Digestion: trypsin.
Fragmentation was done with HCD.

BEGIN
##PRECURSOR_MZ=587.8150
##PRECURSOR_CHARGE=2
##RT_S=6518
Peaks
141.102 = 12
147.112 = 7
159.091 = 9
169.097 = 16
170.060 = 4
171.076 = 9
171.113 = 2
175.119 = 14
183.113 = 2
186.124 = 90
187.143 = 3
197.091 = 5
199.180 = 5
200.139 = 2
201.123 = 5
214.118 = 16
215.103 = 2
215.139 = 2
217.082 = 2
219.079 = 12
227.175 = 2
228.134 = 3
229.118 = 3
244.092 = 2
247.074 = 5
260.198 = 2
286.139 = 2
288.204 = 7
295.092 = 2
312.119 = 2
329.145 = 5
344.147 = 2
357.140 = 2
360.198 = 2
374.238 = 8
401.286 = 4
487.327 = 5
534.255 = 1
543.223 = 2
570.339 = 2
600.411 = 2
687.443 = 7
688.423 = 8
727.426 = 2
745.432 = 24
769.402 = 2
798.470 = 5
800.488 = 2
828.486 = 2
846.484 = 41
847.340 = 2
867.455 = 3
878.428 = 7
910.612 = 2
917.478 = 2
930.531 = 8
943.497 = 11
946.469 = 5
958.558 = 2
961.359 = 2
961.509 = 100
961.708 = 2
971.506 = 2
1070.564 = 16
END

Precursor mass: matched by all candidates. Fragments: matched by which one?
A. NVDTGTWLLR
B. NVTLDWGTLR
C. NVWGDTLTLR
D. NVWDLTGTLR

A fits best. Compare the matched b and y ions: 9 for A, 4 for B, 4 for C and 4 for D.

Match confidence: confident
Fragment annotation:
961.509 y8
186.124 a2
846.484 y7
745.432 y6
214.118 b2
175.119 y1
943.497 y8-H2O
159.091 imm W
688.423 y5
288.204 y2
329.145 b3
197.091 b2-NH3
199.180 internal LL-CO
401.286 y3
217.082 internal DT
570.339 y4-NH3
227.175 internal LL
215.103 internal VD
312.119 b3-NH3
727.426 y6-H2O
Probable second peptide in the scan: DMDQSLINLK [z=2] - y1 147.112, b2 247.074, y2 260.198, y3 374.238, y4 487.327, y5 600.411, y6 687.443, y8 930.531